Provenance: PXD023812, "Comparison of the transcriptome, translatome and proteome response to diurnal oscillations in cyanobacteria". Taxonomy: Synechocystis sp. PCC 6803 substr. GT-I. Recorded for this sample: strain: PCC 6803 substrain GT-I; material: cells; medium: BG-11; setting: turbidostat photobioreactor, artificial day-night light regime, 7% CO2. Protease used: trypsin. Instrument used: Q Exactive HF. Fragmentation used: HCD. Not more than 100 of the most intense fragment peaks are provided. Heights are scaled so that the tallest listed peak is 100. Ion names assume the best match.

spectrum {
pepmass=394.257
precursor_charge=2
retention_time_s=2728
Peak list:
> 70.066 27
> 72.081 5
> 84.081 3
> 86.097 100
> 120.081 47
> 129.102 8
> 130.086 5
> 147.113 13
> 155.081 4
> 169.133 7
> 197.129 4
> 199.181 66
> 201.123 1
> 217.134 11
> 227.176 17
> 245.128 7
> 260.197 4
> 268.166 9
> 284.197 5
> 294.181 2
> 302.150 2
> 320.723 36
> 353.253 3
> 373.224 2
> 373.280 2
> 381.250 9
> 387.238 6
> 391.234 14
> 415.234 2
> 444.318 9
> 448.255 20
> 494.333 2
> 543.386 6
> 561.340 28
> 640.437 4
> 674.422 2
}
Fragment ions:
147.113,y1
294.181,y2
391.234,y3
448.255,y4
561.340,y5
674.422,y6
227.176,b2
494.333,b5
129.102,y1-H2O
130.086,y1-NH3
373.224,y3-H2O
199.181,a2
155.081,int. GP
268.166,int. LGP
284.197,int. ILG
302.150,int. GPF
381.250,int. ILGP
70.066,imm. P
84.081,imm. K-NH3
86.097,imm. L/I
120.081,imm. F
Match: LILGPFK
Estimated confidence: confident
Also possible: none in contention
Formula: C40H66N8O8; Theoretical neutral mass: 786.5004 Da; Explained intensity: 78%; Backbone bonds with an ion: 6 of 6; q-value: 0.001; Species: Synechocystis sp.; Order taken from the database: none
Further peaks fit a co-eluting peptide: FPVALIK (2+, m/z 394.26): b2 245.128, y2 260.197, y3 373.280, b4 415.234, y4 444.318, y5 543.386, y6 640.437